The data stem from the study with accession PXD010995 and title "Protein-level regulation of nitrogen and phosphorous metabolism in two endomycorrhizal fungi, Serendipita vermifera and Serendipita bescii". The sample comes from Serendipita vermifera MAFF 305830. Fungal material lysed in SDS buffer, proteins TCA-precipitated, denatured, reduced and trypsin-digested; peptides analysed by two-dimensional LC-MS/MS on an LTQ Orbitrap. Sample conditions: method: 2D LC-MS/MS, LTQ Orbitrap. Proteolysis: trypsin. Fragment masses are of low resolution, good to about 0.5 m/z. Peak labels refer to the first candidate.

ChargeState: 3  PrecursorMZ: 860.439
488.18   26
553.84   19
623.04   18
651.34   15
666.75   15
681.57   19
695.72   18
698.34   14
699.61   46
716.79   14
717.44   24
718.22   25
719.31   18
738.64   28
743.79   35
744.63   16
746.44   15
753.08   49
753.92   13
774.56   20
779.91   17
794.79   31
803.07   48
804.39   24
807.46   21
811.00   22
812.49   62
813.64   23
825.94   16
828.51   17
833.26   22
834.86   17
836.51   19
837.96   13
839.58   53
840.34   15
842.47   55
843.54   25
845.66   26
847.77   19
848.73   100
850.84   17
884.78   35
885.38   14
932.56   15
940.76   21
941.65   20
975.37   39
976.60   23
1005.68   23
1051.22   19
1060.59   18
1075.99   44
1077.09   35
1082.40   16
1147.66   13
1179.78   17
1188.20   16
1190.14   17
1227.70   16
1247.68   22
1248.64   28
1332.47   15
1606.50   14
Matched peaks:
666.75 → b(12)^2
699.61 → y(6)
716.79 → b(13)^2
718.22 → y(13)^2
746.44 → a(6)
774.56 → b(6)
803.07 → b(15)^2
812.49 → y(7)
813.64 → y(7) iso1
884.78 → b(16)^2
975.37 → y(8)
1005.68 → b(18)^2
1060.59 → b(19)-18^2
1082.40 → y(20)^2
1147.66 → y(10)
1179.78 → b(21)-18^2
1248.64 → y(11)
Candidate peptides: {"FIRPPYGSINDATATYIQ(deam)QTHGK": 0.40, "FIRPPYGSINDATATYIQQ(deam)THGK": 0.15}
Precursor neutral mass: 2578.295 Da